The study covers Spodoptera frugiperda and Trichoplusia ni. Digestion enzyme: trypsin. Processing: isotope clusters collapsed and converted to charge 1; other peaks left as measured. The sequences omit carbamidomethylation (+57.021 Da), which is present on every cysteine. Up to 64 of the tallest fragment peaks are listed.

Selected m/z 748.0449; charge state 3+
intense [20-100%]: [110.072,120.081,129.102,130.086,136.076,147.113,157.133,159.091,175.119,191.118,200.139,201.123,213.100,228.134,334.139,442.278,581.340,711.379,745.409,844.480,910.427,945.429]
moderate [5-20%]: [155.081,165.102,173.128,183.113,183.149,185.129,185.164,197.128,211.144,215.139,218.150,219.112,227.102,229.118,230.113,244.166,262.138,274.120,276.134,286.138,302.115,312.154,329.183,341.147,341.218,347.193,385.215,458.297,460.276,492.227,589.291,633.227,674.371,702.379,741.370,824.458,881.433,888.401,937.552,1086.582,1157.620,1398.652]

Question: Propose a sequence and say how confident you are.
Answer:
* IRDPVCM(ox)GPENIVADVLEAK, confident, 99%

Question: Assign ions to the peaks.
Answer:
129.102,y1-H2O
130.086,y1-NH3
147.113,y1
200.139,y2-H2O
201.123,y2-NH3
218.150,y2
286.138,int. VAD
302.115,int. M(ox)GP
312.154,int. DPV
329.183,y3-H2O
341.147,int. PEN
347.193,y3
385.215,b3
460.276,y4
581.340,b5
674.371,y6
741.370,b6
745.409,y7
844.480,y8
881.433,b8-CH4SO
888.401,b7
945.429,b8
1398.652,b12

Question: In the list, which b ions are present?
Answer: b3, b5, b6, b7, b8 and b12.

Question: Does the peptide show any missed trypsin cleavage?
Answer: The missed-cleavage count is 1, with no cut after R2.